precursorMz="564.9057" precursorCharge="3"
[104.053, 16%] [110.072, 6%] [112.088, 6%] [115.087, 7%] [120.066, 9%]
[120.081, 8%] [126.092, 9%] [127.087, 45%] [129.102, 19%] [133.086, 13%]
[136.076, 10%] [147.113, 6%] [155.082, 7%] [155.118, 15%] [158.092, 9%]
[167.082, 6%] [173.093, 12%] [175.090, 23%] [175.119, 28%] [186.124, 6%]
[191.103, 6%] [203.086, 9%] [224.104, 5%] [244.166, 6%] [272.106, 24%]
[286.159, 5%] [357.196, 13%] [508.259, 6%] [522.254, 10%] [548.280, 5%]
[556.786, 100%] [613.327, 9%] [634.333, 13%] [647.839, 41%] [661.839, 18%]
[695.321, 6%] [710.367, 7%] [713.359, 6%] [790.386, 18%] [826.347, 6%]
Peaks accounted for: y1 +R = 175.119, y8 = 790.386, b2 +AM = 203.086, y1-NH3 = 158.092, y4-NH3(2+) = 224.104, y10-H3PO4(2+) = 508.259, y11-H3PO4(2+) = 556.786, y12-H3PO4(2+) = 613.327, b3-H3PO4 = 272.106, a2 = 175.090, PG-CO internal = 127.087, PG internal = 155.082, TA internal = 173.093, Imm-M = 104.053, Imm-R-NH3 = 112.088
Candidate: AMS[Phospho]LPS[Phospho]RPGTAMSAR
Conf.: 85%
Runners-up: something else, probability 15%
Chemical formula: C62H111N21O26P2S2; Theoretical neutral mass: 1691.6926 Da; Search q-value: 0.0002; From protein: Peroxisomal membrane protein PEX14 (pex33, Q7RY61); Taxon: Neurospora crassa; Observed mass: 1691.695 Da

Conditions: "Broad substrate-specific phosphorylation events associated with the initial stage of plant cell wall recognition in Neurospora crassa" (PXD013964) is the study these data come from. Material from Neurospora crassa was analysed. Conditions of this sample: strain: FGSC 2489; genotype: wild type; medium: Vogel's salts, pre-grown on 2% sucrose; treatment: D-glucose; dose: 2 mM; time: 2 minute; extract: IMAC phosphopeptide enrichment. The digesting enzyme was trypsin. Mass spectrometer: Q Exactive.